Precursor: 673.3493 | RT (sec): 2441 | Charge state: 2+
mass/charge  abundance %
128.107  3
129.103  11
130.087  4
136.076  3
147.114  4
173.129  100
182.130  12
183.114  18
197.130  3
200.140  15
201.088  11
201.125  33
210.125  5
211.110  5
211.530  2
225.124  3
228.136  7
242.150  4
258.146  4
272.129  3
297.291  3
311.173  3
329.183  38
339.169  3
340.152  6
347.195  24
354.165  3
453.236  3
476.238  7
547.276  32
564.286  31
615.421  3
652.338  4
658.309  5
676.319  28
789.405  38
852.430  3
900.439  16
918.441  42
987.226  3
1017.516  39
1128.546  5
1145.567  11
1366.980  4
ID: SIQVELEAEAEK, probability 99%
Modifications: none | Formula: C57H96N14O23 | Calculated mass: 1344.6773 Da | Precursor mass error: +5.0 ppm | Matched intensity: 88% | Bonds covered: 9 of 11 | Protein's organism: Homo sapiens | Order not fixed by the main ion series: S1-I2, A10-E11
Marked peaks: 129.103 -> y_1-H2O, 130.087 -> y_1-NH3, 147.114 -> y_1, 173.129 -> a_2, 183.114 -> b_2-H2O, 200.140 -> int. QV-CO, 201.088 -> int. EA, 201.125 -> b_2, 228.136 -> int. QV, 242.150 -> int. IQ, 258.146 -> y_2-H2O, 311.173 -> b_3-H2O, 329.183 -> b_3, 347.195 -> y_3, 476.238 -> y_4, 547.276 -> y_5, 564.286 -> y_10-H2O++, 658.309 -> y_6-H2O, 676.319 -> y_6, 789.405 -> y_7, 900.439 -> y_8-H2O, 918.441 -> y_8, 1017.516 -> y_9, 1128.546 -> y_10-NH3, 1145.567 -> y_10

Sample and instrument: Taxonomy: Homo sapiens. The technique used to fragment the peptides was HCD.